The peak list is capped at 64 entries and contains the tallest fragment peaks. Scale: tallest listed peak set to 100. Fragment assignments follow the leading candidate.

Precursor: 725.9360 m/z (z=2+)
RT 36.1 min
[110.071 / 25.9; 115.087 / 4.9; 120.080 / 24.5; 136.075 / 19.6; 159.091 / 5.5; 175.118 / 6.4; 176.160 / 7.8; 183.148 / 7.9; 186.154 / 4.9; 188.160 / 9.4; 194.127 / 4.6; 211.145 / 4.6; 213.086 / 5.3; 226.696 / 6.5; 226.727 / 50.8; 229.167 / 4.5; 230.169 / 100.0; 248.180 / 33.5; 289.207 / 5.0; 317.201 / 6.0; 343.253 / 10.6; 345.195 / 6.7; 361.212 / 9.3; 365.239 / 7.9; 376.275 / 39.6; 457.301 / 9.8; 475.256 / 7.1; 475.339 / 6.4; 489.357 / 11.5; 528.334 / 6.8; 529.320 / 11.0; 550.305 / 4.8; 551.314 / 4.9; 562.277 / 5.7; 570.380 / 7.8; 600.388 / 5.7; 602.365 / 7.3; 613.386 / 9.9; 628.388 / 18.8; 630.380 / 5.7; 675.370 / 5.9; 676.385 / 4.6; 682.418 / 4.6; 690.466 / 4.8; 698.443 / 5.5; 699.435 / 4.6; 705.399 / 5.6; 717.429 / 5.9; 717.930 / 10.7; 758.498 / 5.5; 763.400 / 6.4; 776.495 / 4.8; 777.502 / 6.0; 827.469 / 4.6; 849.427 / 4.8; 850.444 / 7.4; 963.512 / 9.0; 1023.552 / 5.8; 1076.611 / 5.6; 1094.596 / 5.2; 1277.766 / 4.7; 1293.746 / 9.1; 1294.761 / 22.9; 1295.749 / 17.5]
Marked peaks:
- y1 +K(tmt), 376.28
- y2 +L, 489.36
- y5 +SSL, 776.50
- b1 +(tmt)-M, 361.21
- b2 +N, 475.26
- b3 +S, 562.28
- b4 +L, 675.37
- b6 +SS, 849.43
- y5-H2O, 758.50
- precursor-NH3^2, 717.43
- intact tag, 230.17
- b4+i, 676.39
Best candidate: (tmt)-MNSLSSLLK(tmt)
ID confidence: 0.90
Share of listed intensity explained: 29%

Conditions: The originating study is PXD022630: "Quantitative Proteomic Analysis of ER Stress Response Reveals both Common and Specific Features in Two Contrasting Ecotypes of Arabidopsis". Sample species: Arabidopsis thaliana. The study compares the proteome response to endoplasmic reticulum stress, induced by tunicamycin, in seedlings of two Arabidopsis ecotypes (Col and Ler) differing in stress sensitivity, with a bzip28 bzip60 double mutant in the Col background as a further control. Untreated and treated seedlings were analysed in three biological replicates using TMT isobaric labelling, so each run holds a mix of conditions. The sample: material: whole seedlings. Protein digestion was performed with trypsin. How were the spectra acquired? On Q Exactive, using HCD.